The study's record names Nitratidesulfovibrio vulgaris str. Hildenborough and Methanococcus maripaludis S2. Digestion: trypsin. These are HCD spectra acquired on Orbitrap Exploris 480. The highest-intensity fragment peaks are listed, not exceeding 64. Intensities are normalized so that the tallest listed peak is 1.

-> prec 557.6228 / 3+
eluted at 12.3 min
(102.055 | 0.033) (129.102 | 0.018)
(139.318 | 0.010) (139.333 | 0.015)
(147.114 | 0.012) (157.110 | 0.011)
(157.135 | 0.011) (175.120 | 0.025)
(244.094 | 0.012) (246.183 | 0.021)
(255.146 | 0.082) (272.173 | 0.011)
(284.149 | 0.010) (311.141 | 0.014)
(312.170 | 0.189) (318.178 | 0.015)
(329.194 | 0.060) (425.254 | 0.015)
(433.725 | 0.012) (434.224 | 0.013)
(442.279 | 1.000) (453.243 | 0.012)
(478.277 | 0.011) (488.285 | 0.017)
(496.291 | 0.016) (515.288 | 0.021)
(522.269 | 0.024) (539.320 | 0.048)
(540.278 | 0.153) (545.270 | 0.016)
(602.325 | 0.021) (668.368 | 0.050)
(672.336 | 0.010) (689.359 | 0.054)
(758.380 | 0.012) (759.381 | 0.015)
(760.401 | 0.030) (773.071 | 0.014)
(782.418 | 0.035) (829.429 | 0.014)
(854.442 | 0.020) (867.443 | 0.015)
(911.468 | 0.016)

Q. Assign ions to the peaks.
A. {"y1": 147.114, "y3": 318.178, "y5": 488.285, "y6": 602.325, "y7": 689.359, "y8": 760.401, "b3": 329.194, "b5": 539.320, "b6": 668.368, "b7": 782.418, "b8": 911.468, "y1-18": 129.102, "y7-17": 672.336, "b3-17": 312.170, "Imm-E": 102.055}

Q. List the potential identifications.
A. TRAPIENEASNGLGNK
Probability correct: 98%

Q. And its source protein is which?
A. Peptidyl-prolyl cis-trans isomerase (ppiB-2, Q72AW7, Nitratidesulfovibrio vulgaris), residues 64 to 79.